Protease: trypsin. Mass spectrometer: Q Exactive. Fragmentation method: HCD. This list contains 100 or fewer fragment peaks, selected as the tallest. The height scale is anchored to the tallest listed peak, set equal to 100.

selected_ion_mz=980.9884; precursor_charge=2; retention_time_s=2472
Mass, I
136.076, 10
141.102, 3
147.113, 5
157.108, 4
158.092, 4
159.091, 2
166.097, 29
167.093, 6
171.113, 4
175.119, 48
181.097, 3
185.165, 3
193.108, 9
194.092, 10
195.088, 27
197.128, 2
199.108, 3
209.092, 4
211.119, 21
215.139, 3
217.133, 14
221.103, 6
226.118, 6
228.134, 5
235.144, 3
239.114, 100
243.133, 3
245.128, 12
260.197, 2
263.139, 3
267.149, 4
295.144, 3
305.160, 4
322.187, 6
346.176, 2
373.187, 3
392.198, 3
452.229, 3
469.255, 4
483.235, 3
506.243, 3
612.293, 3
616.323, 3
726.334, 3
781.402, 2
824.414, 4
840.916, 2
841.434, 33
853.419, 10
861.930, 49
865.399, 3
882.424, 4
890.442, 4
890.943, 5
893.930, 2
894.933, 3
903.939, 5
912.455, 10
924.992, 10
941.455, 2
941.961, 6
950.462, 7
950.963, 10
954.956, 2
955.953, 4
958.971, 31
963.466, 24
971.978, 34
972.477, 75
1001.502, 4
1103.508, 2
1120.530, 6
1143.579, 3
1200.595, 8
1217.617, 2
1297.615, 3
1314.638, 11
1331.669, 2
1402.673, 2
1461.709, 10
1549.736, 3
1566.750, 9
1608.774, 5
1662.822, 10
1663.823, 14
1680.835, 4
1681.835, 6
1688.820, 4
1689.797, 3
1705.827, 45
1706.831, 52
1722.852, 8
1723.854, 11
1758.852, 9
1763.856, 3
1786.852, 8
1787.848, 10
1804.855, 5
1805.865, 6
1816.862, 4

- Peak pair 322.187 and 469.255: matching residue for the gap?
  Observed 147.068, residue mass 147.068, matched to phenylalanine (F).

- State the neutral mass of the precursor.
  Neutral mass = 2 × (m/z − 1.00728) = 1959.962 Da.

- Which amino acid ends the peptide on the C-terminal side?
  Arginine (R)

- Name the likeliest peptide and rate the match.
  - HTPFFNGYRPQFFFR | 0.99

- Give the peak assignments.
  136.076 -> imm(Y) | 157.108 -> y1-H2O+ | 158.092 -> y1-NH3+ | 171.113 -> int(TP-CO) | 175.119 -> y1+ | 181.097 -> int(TP-H2O) | 199.108 -> int(TP) | 211.119 -> a2+ | 217.133 -> int(PF-CO) | 221.103 -> b2-H2O+ | 226.118 -> int(PQ) | 239.114 -> b2+ | 245.128 -> int(PF) | 267.149 -> int(FF-CO) | 295.144 -> int(FF) | 305.160 -> y2-NH3+ | 322.187 -> y2+ | 346.176 -> int(TPF) | 373.187 -> int(PQF) | 392.198 -> int(PFF) | 452.229 -> y3-NH3+ | 469.255 -> y3+ | 483.235 -> b4+ | 506.243 -> int(PFFN) | 612.293 -> b5-H2O+ | 616.323 -> y4+ | 726.334 -> b6-H2O+ | 824.414 -> y6-NH3+ | 841.434 -> y6+ | 853.419 -> y13-NH3++ | 861.930 -> y13++ | 893.930 -> b14++ | 903.939 -> y14-NH3++ | 912.455 -> y14++ | 971.978 -> prec-H2O++ | 972.477 -> prec-NH3++ | 1103.508 -> b9-NH3+ | 1120.530 -> b9+ | 1143.579 -> y8-NH3+ | 1200.595 -> y9-NH3+ | 1217.617 -> y9+ | 1314.638 -> y10-NH3+ | 1331.669 -> y10+ | 1461.709 -> y11-NH3+ | 1608.774 -> y12-NH3+ | 1705.827 -> y13-NH3+ | 1706.831 -> y13-NH3+ M+1 | 1722.852 -> y13+ | 1723.854 -> y13+ M+1 | 1758.852 -> a14+ | 1786.852 -> b14+ | 1787.848 -> b14+ M+1

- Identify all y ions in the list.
  y1, y2, y3, y4, y6, y9, y10, y13 and y14.

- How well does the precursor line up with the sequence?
  m/z calculated: 980.9839. Resulting error: +4.6 ppm.